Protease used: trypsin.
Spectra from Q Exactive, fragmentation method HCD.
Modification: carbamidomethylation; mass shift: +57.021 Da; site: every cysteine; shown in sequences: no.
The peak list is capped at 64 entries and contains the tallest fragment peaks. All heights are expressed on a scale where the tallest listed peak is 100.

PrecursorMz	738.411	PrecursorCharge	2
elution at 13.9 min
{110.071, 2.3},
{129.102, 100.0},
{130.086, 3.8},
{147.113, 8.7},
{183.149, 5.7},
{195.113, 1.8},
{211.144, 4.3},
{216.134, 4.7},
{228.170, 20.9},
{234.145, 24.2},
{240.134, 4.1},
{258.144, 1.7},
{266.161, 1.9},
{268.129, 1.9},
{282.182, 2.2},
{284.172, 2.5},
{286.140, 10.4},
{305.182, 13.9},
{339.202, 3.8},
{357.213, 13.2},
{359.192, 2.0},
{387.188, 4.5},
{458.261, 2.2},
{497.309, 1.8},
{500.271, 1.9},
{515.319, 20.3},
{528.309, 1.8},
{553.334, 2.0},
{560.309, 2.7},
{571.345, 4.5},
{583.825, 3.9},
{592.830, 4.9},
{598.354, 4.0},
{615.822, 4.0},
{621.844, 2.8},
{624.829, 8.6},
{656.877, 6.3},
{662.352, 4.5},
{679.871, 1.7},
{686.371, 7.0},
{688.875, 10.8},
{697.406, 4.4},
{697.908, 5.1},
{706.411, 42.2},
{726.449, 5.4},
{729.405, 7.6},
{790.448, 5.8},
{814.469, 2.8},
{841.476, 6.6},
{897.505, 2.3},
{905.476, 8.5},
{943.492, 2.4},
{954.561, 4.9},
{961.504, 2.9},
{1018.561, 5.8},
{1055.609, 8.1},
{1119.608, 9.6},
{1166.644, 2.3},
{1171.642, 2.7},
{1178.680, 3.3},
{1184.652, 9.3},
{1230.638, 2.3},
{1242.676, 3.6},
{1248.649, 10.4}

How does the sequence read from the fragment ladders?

The precursor m/z of 738.411 at charge 2+ translates to a neutral mass of 1474.807 Da.

y series, C-terminal residue first, counted from water plus a proton (19.018):
y1 147.113: +128.095 = K
y2 234.145: +87.032 = S
y3 305.182: +71.037 = A
y5 515.319: +210.137 = tentatively L/I + P, order unknown
y6 662.352: +147.033 = M(+15.99)
y7 790.448: +128.096 = K
y8 905.476: +115.028 = D
y9 1018.561: +113.085 = L/I
y10 1119.608: +101.047 = T
y11 1248.649: +129.041 = E
Last y ion to whole peptide (MH+): 227.17 = tentatively K + V, order unknown

The b series is read from the N-terminus and starts from a proton (1.007):
b2 228.170: +227.163 = tentatively K + V, order unknown
b3 357.213: +129.043 = E
b4 458.261: +101.048 = T
b5 571.345: +113.084 = L/I
b6 686.371: +115.026 = D
b7 814.469: +128.098 = K
b8 961.504: +147.035 = M(+15.99)
b10 1171.642: +210.138 = tentatively L/I + P, order unknown
b11 1242.676: +71.034 = A
Interval from the last b ion to the full peptide (MH+ less H2O): 215.13 = tentatively K + S, order unknown

Putting the steps together: {227.163}ETLDKM[Oxidation]{210.138}ASK. This is not a full sequence. Read L as L or I.

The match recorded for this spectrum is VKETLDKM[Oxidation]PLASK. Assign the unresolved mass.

227.163: VK, 227.163 by calculation
210.138: PL, 210.137 by calculation
The peptide's calculated mass is 1474.807 Da.

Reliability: 0.99
Peak annotations:
129.102,y1-H2O
130.086,y1-NH3
147.113,y1
211.144,b2-NH3
216.134,y2-H2O
228.170,b2
234.145,y2
240.134,int KE-H2O
258.144,int KE
282.182,int PLA
305.182,y3
339.202,b3-H2O
357.213,b3
359.192,int KET
458.261,b4
497.309,y5-H2O
515.319,y5
528.309,y10-CH4SO 2+
553.334,b5-H2O
560.309,y10 2+
571.345,b5
592.830,y11-CH4SO 2+
598.354,y6-CH4SO
615.822,y11-H2O 2+
621.844,b11 2+
624.829,y11 2+
656.877,y12-CH4SO 2+
662.352,y6
679.871,y12-H2O 2+
686.371,b6
688.875,y12 2+
706.411,precursor-CH4SO 2+
726.449,y7-CH4SO
729.405,precursor-H2O 2+
790.448,y7
814.469,b7
841.476,y8-CH4SO
897.505,b8-CH4SO
905.476,y8
943.492,b8-H2O
954.561,y9-CH4SO
961.504,b8
1018.561,y9
1055.609,y10-CH4SO
1119.608,y10
1171.642,b10
1178.680,b11-CH4SO
1184.652,y11-CH4SO
1230.638,y11-H2O
1242.676,b11
1248.649,y11